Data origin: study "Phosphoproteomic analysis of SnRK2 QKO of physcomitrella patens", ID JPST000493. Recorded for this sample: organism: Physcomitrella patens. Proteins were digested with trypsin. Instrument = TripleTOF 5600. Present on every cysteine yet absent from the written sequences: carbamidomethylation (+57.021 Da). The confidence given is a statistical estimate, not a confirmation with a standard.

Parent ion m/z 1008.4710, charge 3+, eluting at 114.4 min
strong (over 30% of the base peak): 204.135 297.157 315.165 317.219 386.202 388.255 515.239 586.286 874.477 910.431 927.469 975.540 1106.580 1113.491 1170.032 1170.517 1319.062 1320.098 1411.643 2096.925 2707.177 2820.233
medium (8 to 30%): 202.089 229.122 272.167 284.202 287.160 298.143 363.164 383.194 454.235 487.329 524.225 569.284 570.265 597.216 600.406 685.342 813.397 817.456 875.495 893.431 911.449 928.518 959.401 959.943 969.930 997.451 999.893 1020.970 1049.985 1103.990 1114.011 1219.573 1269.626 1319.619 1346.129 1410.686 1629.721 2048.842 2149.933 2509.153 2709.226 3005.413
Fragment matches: y2 (204.135) | b3-H2O (297.157) | b3-NH3 (298.143) | b3 (315.165) | y3 (317.219) | b4 (386.202) | y4 (388.255) | y5 (487.329) | b5 (515.239) | b6 (586.286) | y6 (600.406) | b7 (685.342) | y8 (817.456) | y9 (874.477) | b9 (927.469) | b18^2 (959.401) | y18^2 (969.930) | y10 (975.540) | b21^2 (1103.990) | y11 (1106.580) | y21^2 (1113.491) | y22^2 (1170.032) | y23^2 (1219.573) | y12 (1269.626) | y25^2 (1319.619) | y26-H2O^2 (1346.129) | y27^2 (1411.643) | y15 (1629.721) | b19 (2048.842) | y20 (2096.925) | b20 (2149.933) | y24 (2509.153) | b26 (2707.177) | y26 (2709.226) | b27 (2820.233)
Peptide candidates:
1. NSLAEAVIEGTGDHACEYMTGGCIVAIGK, 0.99
PTMs: only the fixed ones